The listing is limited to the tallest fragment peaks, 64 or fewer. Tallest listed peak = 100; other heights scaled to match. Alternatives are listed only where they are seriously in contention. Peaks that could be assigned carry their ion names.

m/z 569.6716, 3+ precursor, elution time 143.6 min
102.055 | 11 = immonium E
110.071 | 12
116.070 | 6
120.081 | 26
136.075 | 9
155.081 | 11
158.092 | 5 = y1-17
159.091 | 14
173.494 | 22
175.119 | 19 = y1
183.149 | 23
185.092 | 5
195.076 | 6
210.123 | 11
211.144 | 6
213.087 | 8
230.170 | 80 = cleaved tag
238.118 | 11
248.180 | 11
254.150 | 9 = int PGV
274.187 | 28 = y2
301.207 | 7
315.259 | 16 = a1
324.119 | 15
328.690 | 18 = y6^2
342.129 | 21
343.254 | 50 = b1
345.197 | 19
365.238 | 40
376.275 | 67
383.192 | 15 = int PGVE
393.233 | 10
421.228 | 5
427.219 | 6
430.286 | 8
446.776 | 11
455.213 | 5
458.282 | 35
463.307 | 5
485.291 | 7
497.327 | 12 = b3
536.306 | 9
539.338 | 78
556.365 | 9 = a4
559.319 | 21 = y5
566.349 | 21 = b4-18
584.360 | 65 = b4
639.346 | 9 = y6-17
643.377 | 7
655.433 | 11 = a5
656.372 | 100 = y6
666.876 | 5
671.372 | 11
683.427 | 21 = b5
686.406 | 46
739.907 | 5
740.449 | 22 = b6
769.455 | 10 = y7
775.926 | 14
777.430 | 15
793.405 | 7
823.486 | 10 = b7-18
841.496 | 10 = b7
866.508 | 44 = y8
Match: (tmt)-LPGSVGTPLPGVEVR, 0.99
Elemental formula: C74[13C]4H132N19[15N]O22
Precursor error: +0.0 ppm
Bond coverage: 11 of 14

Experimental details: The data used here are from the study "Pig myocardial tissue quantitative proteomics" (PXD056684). Sample from Sus scrofa domesticus. The sample: strain: Large White; material: myocardial tissue. Proteolysis was carried out with trypsin. The instrument in this experiment was Orbitrap Fusion; ions were fragmented by HCD.